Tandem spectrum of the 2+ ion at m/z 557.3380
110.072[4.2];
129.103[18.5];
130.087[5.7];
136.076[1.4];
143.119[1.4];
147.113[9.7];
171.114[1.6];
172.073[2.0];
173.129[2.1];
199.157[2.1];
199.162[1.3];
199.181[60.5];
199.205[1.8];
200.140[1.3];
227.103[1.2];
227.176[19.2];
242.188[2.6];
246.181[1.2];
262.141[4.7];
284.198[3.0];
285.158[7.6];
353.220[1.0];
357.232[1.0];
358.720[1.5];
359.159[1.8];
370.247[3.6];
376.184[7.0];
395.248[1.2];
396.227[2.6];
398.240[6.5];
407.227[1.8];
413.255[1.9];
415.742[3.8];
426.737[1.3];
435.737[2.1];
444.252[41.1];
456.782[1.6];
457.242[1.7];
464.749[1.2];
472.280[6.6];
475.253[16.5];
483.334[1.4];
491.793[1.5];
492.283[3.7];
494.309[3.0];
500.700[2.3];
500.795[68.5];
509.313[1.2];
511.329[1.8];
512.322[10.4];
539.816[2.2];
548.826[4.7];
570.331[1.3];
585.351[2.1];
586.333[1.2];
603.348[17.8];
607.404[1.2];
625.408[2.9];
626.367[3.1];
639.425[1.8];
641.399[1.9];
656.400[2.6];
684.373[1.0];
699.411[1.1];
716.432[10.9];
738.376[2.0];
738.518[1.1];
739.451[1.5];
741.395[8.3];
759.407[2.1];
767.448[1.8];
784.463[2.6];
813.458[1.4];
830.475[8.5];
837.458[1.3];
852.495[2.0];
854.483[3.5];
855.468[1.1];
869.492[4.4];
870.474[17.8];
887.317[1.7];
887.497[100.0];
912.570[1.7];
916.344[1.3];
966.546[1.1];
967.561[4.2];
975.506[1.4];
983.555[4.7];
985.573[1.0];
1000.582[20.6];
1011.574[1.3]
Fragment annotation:
- y1-H2O, 129.103
- y1-NH3, 130.087
- LG-CO internal, 143.119
- y1, 147.113
- LG internal, 171.114
- GN internal, 172.073
- a2, 199.181
- b2, 227.176
- LK internal, 242.188
- y2, 262.141
- b3, 284.198
- LGN internal, 285.158
- y6++, 358.720
- y3-NH3, 359.159
- a4, 370.247
- y3, 376.184
- b4, 398.240
- y7-NH3++, 407.227
- GNLK internal, 413.255
- y7++, 415.742
- y8-NH3++, 435.737
- y8++, 444.252
- y4-H2O, 457.242
- y4, 475.253
- a5, 483.334
- y9-H2O++, 491.793
- y9-NH3++, 492.283
- y9++, 500.795
- b5, 511.329
- p-NH3++, 548.826
- y5, 603.348
- b6, 639.425
- y6-NH3, 699.411
- y6, 716.432
- y7, 830.475
- y8-H2O, 869.492
- y8-NH3, 870.474
- y8, 887.497
- b9, 967.561
- y9-NH3, 983.555
- y9, 1000.582
First choice: ILGNLKVNDK
Probability correct: 99%
Calculated mass: 1112.6554 Da
Explained intensity: 82%
Cleavages seen: 9 of 9
Protein match: Large ribosomal subunit protein uL4 (rplD, A0A1M6G7V7)
Position in protein: 142-151

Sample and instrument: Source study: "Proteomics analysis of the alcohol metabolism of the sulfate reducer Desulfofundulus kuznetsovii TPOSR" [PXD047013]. Derived from Desulfofundulus sp. TPOSR. Conditions of this sample: strain: TPOSR (DSM 110707); genome: GCF_011393055.1; material: cells; treatment: lactate (20 mM) as electron donor; time: mid-exponential phase. Peptides were produced with trypsin as the protease. Measured on Orbitrap Exploris 480 (HCD).